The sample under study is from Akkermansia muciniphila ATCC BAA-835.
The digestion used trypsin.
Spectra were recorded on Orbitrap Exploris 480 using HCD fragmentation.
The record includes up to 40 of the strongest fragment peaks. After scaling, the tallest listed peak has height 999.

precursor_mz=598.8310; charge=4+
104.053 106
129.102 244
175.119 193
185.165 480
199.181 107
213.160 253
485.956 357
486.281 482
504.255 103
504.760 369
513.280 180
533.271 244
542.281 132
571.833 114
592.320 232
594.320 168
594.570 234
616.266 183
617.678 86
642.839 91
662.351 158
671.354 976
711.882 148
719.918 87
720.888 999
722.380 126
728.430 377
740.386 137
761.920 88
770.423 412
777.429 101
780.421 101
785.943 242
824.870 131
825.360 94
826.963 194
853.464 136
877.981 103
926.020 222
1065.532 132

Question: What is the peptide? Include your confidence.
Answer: LVEEAPTLVVGTPDHVKEFRR, 0.99

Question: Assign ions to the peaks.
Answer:
- 175.119: y1
- 486.281: y7++
- 592.320: y9++
- 642.839: y10++
- 671.354: y11++
- 720.888: y12++
- 770.423: y13++
- 826.963: y14++
- 926.020: y16++
- 617.678: y16+++
- 213.160: b2
- 542.281: b5
- 740.386: b7
- 853.464: b8
- 662.351: y11-H2O++
- 711.882: y12-H2O++
- 185.165: a2
- 594.570: p-NH3++++

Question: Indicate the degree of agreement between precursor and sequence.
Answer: By calculation the m/z is 598.8300, which means an error of +1.6 ppm.